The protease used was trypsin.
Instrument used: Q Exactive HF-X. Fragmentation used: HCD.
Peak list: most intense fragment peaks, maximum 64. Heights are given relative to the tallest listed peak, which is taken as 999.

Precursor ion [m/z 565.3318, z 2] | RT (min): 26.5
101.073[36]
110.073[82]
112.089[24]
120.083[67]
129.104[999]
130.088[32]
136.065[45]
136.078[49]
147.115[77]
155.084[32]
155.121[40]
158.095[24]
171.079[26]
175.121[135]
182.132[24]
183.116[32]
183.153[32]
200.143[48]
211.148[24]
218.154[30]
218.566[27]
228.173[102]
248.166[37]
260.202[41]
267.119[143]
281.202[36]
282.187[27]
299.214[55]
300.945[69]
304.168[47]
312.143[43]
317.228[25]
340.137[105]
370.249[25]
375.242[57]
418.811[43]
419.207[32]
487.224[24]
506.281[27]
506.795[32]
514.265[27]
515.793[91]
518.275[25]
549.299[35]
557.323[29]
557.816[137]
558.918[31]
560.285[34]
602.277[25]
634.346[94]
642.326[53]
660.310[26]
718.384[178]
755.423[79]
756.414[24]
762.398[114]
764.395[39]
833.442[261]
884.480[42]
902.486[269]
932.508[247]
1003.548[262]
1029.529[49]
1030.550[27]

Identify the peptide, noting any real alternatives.
VKFIQEHTK
How sure: confident, 99%

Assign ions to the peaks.
  129.104 y1-H2O
  902.486 y7
  228.173 b2
  515.793 y8++
  110.073 imm(H)
  755.423 y6
  147.115 y1
  120.083 imm(F)
  375.242 b3
  642.326 y5
  884.480 y7-H2O
  248.166 y2
  101.073 imm(Q)
  506.795 y8-H2O++
  130.088 y1-NH3
  514.265 y4
  211.148 b2-NH3
Another precursor seems to contribute: KAVAQQMTVR, 2+, precursor 566.33. Ions: y1 175.121, b2 200.143, b4 370.249, y4 506.281, y6 762.398, y7 833.442, y8 932.508, y9 1003.548